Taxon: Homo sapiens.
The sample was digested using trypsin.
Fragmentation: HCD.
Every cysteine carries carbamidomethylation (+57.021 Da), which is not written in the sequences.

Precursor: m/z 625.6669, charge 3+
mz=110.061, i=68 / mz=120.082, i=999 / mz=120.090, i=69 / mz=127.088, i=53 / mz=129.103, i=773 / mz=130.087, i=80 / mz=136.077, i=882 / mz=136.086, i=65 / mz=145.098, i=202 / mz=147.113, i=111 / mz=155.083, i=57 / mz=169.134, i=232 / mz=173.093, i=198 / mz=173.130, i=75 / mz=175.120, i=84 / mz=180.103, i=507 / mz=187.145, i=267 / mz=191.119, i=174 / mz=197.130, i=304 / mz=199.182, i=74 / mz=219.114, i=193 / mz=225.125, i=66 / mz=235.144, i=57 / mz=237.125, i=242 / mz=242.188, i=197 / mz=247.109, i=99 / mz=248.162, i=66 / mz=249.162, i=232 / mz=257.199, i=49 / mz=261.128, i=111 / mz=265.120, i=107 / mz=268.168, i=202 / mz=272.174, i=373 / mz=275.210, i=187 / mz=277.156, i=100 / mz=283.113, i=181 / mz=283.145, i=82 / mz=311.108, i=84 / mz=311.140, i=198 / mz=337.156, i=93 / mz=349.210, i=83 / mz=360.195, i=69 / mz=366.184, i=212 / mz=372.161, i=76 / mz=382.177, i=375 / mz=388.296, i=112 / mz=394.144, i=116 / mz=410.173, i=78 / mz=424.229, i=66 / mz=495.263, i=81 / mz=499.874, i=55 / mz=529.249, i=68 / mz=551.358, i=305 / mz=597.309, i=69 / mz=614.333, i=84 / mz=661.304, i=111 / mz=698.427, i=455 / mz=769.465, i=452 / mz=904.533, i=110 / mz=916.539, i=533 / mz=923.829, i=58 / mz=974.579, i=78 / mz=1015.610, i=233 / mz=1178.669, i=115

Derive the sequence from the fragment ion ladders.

A neutral mass of 1873.979 Da follows from the precursor at m/z 625.6669 with charge 3+.

With water plus a proton (19.018) as the starting point, the y ladder from the C-terminus reads:
y1 147.113: +128.095 = K
y2 275.210: +128.097 = K
y3 388.296: +113.086 = L/I
y4 551.358: +163.062 = Y
y5 698.427: +147.069 = F
y6 769.465: +71.038 = A
y7 916.539: +147.074 = F
y8 1015.610: +99.071 = V
y9 1178.669: +163.059 = Y
MH+ minus the last y ion: 696.32 = a gap of unknown composition

These steps get as far as <gap 696.32>YVFAFYLKK, leaving the gaps open. L stands for leucine or isoleucine, which have the same mass.

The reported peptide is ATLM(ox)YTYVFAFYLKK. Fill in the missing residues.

ATLM(ox)YT accounts for the 696.32 gap (calc. 696.315).
Whole peptide: calculated 1873.969 Da, measured 1873.979.

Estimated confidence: 0.99
Assignments:
m/z 147.11: y1
m/z 275.21: y2
m/z 388.30: y3
m/z 551.36: y4
m/z 698.43: y5
m/z 769.47: y6
m/z 916.54: y7
m/z 1015.61: y8
m/z 1178.67: y9
m/z 173.09: b2
m/z 129.10: y1-H2O
m/z 130.09: y1-NH3
m/z 257.20: y2-H2O
m/z 155.08: b2-H2O
m/z 268.17: b3-H2O
m/z 145.10: a2
m/z 191.12: int. FA-CO
m/z 219.11: int. FA
m/z 237.13: int. YT-CO
m/z 242.19: int. LK
m/z 247.11: int. YT-H2O
m/z 249.16: int. YL-CO
m/z 261.13: int. LM(ox)
m/z 265.12: int. YT
m/z 277.16: int. YL
m/z 283.11: int. M(ox)Y-CO
m/z 283.15: int. FY-CO
m/z 311.11: int. M(ox)Y
m/z 311.14: int. FY
m/z 366.18: int. FAF
m/z 382.18: int. AFY
m/z 424.23: int. FYL
m/z 495.26: int. AFYL
m/z 529.25: int. FAFY
m/z 120.08: immonium F
m/z 136.08: immonium Y